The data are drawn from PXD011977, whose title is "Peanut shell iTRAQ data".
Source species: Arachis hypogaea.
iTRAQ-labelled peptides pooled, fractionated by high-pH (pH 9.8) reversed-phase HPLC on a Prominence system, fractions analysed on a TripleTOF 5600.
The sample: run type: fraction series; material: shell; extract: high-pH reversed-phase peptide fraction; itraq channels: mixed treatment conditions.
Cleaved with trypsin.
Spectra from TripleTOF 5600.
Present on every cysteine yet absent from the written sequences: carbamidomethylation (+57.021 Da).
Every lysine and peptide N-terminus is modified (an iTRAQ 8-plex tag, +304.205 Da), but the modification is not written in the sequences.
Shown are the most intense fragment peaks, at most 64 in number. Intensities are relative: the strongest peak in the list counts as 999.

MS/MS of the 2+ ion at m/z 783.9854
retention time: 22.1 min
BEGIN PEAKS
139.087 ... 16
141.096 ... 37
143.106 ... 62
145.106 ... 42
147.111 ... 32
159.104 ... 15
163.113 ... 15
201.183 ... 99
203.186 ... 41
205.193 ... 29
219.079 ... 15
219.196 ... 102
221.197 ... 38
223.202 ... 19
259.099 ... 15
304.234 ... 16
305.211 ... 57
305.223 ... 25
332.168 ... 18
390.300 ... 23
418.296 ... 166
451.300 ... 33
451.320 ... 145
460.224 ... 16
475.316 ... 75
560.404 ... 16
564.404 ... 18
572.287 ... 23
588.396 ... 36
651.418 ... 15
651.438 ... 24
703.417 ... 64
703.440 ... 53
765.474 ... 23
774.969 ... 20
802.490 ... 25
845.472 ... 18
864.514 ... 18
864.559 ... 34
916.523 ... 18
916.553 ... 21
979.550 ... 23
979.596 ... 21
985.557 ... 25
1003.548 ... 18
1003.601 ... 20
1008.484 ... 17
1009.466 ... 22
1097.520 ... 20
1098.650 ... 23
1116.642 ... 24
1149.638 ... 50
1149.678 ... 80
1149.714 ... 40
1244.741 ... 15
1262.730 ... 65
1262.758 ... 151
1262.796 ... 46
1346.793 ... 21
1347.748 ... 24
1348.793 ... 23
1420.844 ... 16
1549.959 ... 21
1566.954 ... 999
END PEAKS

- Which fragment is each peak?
  y_1 +K 451.320
y_2 +I 564.404
y_3 +S 651.438
y_4 +N 765.474
y_5 +V 864.559
y_8 +GID 1149.678
b_1 +I 418.296
b_2 +G 475.316
b_3 +I 588.396
b_4 +D 703.440
b_5 +V 802.490
b_6 +N 916.553
b_8 +SI 1116.642
b_7-H2O 985.557
b_8-H2O 1098.650
a_1 390.300
a_3 560.404
parent-H2O^2+ 774.969
cleaved tag 305.211

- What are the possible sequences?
  IGIDVNSIK [high]

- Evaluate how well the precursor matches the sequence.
  Calculated m/z 783.9874 implies an error of -2.5 ppm.

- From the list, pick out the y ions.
  y1, y2, y3, y4, y5 and y8.